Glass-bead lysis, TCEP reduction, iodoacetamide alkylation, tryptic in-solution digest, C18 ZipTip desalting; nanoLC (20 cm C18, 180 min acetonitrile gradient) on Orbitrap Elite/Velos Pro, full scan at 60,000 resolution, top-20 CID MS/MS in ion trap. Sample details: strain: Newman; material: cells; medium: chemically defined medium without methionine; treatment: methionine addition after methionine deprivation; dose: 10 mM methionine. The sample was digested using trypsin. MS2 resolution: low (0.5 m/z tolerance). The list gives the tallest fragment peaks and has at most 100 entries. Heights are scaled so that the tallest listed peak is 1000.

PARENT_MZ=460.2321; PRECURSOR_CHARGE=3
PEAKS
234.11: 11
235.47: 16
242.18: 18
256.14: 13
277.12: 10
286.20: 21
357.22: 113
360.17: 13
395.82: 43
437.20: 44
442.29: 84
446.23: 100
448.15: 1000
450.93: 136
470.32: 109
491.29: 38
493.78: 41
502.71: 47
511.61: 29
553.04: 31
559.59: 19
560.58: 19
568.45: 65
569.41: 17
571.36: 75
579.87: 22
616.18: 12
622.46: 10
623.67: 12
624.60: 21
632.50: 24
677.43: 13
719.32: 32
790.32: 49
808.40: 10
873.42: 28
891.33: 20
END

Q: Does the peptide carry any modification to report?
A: Yep: a heavy SILAC label on R3 and a heavy SILAC label on R13.

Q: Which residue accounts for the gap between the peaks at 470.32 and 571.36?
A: The separation is 101.04, consistent with threonine (T) at residue mass 101.05.

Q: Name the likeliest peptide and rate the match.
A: EGR(+10)PGDDATLTAR(+10) (secure, 99%)

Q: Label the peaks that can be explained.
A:
357.22 y3+
470.32 y4+
571.36 y5+
286.20 y5++
808.40 b8+
511.61 b10++
719.32 b7-H2O+
790.32 b8-H2O+
395.82 b8-H2O++
891.33 b9-H2O+
446.23 b9-H2O++
502.71 b10-H2O++

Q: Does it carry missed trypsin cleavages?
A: No site was missed.

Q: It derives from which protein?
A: Polyribonucleotide nucleotidyltransferase (pnp, A6QGH3), residues 81 to 93.